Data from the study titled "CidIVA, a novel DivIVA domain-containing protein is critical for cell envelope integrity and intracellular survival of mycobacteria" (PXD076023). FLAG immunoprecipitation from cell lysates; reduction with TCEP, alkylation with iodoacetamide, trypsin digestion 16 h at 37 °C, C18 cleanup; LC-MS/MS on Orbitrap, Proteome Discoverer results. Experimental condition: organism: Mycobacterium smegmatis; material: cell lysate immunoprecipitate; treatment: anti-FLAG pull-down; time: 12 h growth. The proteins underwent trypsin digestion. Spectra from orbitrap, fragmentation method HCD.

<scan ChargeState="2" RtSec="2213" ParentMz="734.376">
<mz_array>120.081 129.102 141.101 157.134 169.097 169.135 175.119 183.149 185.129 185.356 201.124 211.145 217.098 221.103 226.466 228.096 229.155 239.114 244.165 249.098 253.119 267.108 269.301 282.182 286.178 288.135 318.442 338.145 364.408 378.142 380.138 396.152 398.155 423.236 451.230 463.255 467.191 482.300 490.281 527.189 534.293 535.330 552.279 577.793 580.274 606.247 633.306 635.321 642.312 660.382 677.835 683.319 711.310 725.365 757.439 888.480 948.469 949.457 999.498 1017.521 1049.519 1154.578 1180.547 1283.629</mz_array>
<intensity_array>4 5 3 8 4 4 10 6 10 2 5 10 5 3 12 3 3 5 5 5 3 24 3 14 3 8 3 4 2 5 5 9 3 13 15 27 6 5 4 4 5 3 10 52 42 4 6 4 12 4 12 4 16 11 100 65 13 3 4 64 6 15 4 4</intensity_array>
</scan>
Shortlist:
1. LAEHEMPGLMALR, 0.99
Modified residues: none
Molecular formula: C63H106N18O18S2
Share of listed intensity explained: 74%
Measured neutral mass: 1466.737 Da
Stretches of unproven order: G8-L9, M10-A11
Fragment ions: 157.134 a2; 175.119 y1; 185.129 b2; 239.114 EH-CO internal; 249.098 EH-H2O internal; 267.108 EH internal; 286.178 a3; 338.145 AEH internal; 378.142 EHE-H2O internal; 396.152 EHE internal; 423.236 a4; 451.230 b4; 467.191 AEHE internal; 490.281 y4; 527.189 EHEM internal; 552.279 a5; 577.793 y10(2+); 580.274 b5; 633.306 y11-H2O(2+); 642.312 y11(2+); 660.382 y6; 677.835 y12(2+); 683.319 a6; 711.310 b6; 725.365 precursor-H2O(2+); 757.439 y7; 888.480 y8; 1017.521 y9; 1154.578 y10; 1180.547 b11; 1283.629 y11